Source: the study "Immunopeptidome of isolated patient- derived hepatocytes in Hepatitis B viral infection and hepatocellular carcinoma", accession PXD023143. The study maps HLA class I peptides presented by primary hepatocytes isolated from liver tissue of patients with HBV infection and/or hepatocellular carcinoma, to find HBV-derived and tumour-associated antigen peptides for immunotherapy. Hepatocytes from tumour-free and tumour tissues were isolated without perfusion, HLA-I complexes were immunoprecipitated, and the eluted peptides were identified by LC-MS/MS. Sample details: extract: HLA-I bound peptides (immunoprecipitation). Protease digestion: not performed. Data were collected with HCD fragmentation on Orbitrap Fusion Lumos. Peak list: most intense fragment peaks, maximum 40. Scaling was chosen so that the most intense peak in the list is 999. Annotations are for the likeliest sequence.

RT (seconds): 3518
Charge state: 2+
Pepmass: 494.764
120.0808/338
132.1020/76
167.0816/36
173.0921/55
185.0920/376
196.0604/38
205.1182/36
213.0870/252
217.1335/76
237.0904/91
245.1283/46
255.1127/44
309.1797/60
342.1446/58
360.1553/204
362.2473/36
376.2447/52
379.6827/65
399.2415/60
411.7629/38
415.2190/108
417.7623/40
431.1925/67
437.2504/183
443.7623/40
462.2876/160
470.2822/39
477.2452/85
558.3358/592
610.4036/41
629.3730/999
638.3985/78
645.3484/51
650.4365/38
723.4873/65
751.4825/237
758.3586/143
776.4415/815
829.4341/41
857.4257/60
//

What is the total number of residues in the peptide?
A total of 9 residues.

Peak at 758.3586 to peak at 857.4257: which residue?
The spacing of 99.0671 matches valine (V), whose residue mass is 99.0684.

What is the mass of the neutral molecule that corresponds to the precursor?
987.513 Da, calculated as (m/z − 1.00728) × 2.

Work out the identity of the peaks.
[(132.10, "y1 +I"), (558.34, "y5"), (629.37, "y6 +A"), (776.44, "y7 +F"), (437.25, "y8²⁺ +P"), (213.09, "b2 +DP"), (360.16, "b3 +F"), (431.19, "b4 +A"), (758.36, "b7 +GRN"), (379.68, "b7²⁺"), (857.43, "b8 +V"), (342.14, "b3-H2O"), (185.09, "a2"), (829.43, "a8"), (217.13, "int PF-CO"), (245.13, "int PF"), (120.08, "imm(F)")]

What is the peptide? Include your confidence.
DPFAGRNVI (confidence 99%)